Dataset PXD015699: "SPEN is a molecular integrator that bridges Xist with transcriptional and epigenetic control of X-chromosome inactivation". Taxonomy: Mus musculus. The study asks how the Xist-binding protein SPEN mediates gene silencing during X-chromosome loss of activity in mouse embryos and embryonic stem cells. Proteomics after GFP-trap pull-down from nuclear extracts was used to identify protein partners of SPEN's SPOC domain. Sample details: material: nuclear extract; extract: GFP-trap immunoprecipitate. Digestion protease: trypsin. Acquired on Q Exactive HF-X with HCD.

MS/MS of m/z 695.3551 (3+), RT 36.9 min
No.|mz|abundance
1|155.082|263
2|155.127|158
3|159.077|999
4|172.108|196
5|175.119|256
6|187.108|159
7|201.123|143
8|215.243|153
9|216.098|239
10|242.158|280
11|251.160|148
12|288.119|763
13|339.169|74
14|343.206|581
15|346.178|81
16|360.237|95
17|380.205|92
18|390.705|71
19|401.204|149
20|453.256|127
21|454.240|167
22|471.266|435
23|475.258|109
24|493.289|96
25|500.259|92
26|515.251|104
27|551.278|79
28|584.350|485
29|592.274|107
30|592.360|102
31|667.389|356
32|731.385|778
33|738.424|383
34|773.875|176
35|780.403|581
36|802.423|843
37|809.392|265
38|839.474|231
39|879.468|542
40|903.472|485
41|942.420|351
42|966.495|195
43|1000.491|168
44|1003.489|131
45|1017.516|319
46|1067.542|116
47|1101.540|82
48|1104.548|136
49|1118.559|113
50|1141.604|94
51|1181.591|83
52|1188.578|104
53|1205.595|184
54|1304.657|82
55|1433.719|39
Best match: SAELNK(+8)EVSTNTAM(ox)IQTSK(+8)
Estimated probability: 0.99
Mods: a heavy SILAC label on K6, oxidation on M14 and a heavy SILAC label on K19; Calculated monoisotopic mass: 2083.0438 Da; Share of listed intensity explained: 82%; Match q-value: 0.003; Precursor neutral mass: 2083.043 Da
Fragment ions: 155.127 -> y1, 242.158 -> y2, 343.206 -> y3, 172.108 -> y3^2+, 471.266 -> y4, 584.350 -> y5, 731.385 -> y6, 802.423 -> y7, 903.472 -> y8, 1017.516 -> y9, 1118.559 -> y10, 1205.595 -> y11, 1304.657 -> y12, 1433.719 -> y13, 159.077 -> b2, 288.119 -> b3, 401.204 -> b4, 515.251 -> b5, 780.403 -> b7, 390.705 -> b7^2+, 879.468 -> b8, 966.495 -> b9, 1067.542 -> b10, 1181.591 -> b11, 453.256 -> y4-18, 454.240 -> y4-17, 667.389 -> y6-64, 738.424 -> y7-64, 839.474 -> y8-64, 1000.491 -> y9-17, 500.259 -> y9-18^2+, 1101.540 -> y10-17, 551.278 -> y10-17^2+, 1141.604 -> y11-64, 1188.578 -> y11-17, 187.108 -> VS internal, 216.098 -> TN internal, 251.160 -> NK(+8) internal, 380.205 -> NK(+8)E internal, 493.289 -> ELNK(+8) internal